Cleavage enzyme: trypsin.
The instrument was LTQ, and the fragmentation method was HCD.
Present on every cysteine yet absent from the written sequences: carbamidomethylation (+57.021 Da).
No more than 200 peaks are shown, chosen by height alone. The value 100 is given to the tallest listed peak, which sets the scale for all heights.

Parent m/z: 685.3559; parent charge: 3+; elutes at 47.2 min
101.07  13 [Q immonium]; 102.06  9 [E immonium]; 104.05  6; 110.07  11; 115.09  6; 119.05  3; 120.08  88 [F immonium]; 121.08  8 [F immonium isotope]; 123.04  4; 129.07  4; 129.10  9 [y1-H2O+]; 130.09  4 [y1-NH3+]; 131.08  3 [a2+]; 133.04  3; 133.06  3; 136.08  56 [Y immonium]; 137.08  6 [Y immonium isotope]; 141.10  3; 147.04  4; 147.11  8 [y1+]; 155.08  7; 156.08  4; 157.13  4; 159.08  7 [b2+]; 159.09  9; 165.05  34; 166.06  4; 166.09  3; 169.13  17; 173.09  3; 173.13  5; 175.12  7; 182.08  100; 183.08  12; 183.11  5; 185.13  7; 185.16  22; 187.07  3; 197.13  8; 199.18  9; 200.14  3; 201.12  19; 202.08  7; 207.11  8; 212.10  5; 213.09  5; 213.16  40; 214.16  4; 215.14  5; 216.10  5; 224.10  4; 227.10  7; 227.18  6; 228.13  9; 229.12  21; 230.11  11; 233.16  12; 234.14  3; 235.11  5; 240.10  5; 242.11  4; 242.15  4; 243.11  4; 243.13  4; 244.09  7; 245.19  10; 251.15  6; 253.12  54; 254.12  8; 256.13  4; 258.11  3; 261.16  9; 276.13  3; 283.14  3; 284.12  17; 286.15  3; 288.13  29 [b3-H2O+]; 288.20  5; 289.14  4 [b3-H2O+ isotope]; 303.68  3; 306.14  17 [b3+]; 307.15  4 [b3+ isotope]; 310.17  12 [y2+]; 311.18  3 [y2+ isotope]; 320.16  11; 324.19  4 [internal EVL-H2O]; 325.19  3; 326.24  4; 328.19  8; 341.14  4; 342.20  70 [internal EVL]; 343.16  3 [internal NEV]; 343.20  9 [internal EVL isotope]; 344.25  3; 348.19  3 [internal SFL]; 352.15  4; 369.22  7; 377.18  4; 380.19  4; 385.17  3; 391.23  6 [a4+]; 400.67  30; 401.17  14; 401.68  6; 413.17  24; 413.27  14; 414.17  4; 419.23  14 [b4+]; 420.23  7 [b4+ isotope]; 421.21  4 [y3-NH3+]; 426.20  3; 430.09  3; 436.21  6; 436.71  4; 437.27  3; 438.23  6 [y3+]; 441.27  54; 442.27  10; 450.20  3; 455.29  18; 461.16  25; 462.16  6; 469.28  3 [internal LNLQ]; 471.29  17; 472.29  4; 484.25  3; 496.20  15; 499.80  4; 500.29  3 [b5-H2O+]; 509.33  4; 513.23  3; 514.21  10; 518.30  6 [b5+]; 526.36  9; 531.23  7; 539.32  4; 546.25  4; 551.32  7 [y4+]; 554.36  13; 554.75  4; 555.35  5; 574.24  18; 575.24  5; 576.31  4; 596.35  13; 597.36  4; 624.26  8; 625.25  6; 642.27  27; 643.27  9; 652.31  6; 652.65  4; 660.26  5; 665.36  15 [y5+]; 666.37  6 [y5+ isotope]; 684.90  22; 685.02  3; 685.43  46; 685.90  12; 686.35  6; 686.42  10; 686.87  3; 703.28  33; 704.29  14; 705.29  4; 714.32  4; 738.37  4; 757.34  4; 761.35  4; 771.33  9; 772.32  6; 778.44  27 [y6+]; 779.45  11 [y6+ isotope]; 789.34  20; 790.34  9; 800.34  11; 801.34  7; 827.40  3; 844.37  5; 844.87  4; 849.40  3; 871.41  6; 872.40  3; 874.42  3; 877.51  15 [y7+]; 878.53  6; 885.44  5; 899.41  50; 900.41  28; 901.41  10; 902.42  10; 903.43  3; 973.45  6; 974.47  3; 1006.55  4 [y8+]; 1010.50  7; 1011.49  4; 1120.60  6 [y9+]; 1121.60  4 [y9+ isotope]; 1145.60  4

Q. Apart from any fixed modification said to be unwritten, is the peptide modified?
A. Nope.

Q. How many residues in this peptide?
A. Peptide length = 18 residues.

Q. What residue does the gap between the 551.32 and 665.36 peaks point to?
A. The gap comes to 114.04. The residue that fits is asparagine (N), residue mass 114.04.

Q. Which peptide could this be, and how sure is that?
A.
1. ASFLVSNSQNEVLNLQYK - firm

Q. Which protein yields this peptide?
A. COP9 signalosome complex subunit 4 (CSN4, Q8L5U0), residues 163 to 180; it is shared, with other genes numbering 2.

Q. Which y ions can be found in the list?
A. y1, y2, y3, y4, y5, y6, y7, y8 and y9.

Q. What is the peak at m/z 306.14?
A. What appears at m/z 306.14 is b3+, namely the first 3 residues (ASF), charge 1+.